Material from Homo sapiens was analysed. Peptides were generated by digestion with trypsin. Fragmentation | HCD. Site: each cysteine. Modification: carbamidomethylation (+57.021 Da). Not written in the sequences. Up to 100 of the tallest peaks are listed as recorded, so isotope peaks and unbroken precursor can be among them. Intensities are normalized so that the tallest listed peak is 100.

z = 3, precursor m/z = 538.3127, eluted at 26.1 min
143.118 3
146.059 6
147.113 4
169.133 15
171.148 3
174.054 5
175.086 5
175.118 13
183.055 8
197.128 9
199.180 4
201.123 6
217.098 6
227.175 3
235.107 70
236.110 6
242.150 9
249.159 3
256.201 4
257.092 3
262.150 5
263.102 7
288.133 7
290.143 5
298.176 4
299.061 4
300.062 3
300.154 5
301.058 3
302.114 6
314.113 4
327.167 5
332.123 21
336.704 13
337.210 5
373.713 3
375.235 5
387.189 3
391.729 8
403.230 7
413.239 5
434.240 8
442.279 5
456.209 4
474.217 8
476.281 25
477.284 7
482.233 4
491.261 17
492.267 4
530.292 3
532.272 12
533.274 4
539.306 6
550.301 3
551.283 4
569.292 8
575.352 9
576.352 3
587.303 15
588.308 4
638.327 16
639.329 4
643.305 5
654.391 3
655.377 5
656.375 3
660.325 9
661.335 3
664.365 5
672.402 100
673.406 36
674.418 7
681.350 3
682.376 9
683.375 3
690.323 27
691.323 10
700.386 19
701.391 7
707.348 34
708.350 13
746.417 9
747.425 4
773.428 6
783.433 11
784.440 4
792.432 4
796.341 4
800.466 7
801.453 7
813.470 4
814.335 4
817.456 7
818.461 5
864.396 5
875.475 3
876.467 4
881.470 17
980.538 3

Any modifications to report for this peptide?
Yes, as follows: acetylation on the N-terminus.

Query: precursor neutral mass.
That works out to 1611.916 Da: (m/z − 1.00728) × 3.

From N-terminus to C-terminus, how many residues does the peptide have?
Its length is 14 residues.

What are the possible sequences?
[+42.0106]-SSKELLLQPVTISR (99%)

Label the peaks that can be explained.
- 175.118: y1
- 262.150: y2
- 298.176: int. PVT
- 327.167: b3-H2O
- 336.704: y6++
- 375.235: y3
- 391.729: y7-H2O++
- 456.209: b4-H2O
- 474.217: b4
- 476.281: y4
- 477.284: y4 13C
- 569.292: b5-H2O
- 575.352: y5
- 576.352: y5 13C
- 587.303: b5
- 588.308: b5 13C
- 654.391: y6-H2O
- 655.377: y6-NH3
- 656.375: y6-NH3 13C
- 672.402: y6
- 673.406: y6 13C
- 682.376: b6-H2O
- 683.375: b6-H2O 13C
- 700.386: b6
- 701.391: b6 13C
- 783.433: y7-NH3
- 784.440: y7-NH3 13C
- 800.466: y7
- 813.470: b7

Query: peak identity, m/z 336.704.
m/z 336.704 is assigned as y6++, that is, the last 6 residues (PVTISR), charge 2+.